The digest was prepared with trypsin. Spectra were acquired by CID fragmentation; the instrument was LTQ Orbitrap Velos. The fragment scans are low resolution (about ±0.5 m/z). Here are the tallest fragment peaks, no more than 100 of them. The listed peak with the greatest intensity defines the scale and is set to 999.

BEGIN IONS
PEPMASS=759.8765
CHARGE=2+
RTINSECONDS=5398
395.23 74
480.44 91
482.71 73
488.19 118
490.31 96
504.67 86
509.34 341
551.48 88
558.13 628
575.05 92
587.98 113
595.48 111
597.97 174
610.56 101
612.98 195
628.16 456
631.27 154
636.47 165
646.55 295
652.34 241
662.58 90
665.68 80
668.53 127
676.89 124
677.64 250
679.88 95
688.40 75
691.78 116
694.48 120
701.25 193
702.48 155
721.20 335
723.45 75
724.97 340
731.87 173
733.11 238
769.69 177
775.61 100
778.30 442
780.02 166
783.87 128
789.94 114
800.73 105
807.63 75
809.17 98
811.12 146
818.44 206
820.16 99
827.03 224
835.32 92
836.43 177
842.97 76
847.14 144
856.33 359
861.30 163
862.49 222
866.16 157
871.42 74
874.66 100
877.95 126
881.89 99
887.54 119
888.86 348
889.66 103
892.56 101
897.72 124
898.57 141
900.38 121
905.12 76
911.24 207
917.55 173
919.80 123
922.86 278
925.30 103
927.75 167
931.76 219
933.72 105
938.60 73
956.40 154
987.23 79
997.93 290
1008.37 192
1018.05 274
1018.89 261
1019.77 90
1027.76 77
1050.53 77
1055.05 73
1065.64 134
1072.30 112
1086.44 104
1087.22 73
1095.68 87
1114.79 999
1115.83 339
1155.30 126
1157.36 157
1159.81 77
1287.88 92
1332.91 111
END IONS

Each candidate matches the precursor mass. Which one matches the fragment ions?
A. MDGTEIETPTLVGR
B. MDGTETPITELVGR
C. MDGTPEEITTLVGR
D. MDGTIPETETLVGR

(C)

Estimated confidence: confident, 98%
Assignments: {"646.55": "y6", "888.86": "y8", "509.34": "y9 2+", "1114.79": "y10", "558.13": "y10 2+", "631.27": "b6", "1287.88": "b12", "628.16": "y12-H2O 2+", "889.66": "y8 iso1", "1115.83": "y10 iso1"}